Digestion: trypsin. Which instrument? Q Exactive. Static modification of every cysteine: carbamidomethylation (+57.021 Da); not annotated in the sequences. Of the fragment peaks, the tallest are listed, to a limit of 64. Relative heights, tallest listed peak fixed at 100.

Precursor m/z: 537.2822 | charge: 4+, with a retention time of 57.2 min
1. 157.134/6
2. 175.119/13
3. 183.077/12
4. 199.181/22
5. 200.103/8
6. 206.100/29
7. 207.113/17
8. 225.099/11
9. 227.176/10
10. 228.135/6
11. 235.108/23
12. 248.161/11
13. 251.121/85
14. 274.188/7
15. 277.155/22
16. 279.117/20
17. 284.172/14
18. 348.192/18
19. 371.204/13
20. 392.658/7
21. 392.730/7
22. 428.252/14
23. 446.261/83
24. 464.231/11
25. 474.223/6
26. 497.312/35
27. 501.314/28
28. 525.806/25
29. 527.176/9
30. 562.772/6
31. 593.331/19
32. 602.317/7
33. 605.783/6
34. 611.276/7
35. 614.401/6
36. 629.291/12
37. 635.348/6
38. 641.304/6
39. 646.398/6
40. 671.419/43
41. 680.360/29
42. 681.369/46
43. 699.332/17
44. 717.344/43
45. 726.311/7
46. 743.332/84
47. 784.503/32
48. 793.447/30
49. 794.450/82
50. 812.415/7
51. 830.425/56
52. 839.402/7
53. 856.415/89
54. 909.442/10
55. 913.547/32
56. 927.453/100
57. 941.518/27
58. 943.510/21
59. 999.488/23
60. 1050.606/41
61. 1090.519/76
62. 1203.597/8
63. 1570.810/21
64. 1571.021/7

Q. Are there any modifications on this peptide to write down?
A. No.

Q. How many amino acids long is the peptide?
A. The peptide has 19 residues.

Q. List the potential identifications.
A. IDKDTSGLILYALNEESHK
Assignment confidence: 99%

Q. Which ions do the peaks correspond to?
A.
927.453  y8
856.415  y7
743.332  y6
1090.519  y9
830.425  b8
717.344  b7
943.510  b9
348.192  internal LYA
699.332  b7-H2O
284.172  y2
371.204  y3
629.291  y5
464.231  y8^2
909.442  y8-H2O
1203.597  y10
611.276  y5-H2O
726.311  y6-NH3
812.415  b8-H2O
Probably mixed in: AQQDDADILKHELGINLVR, charge 4, m/z 537.79; its peaks: y1 175.119, b2 200.103, y2 274.188, y4 501.314, y5 614.401, y6 671.419, y7 784.503, y8 913.547, y9 1050.606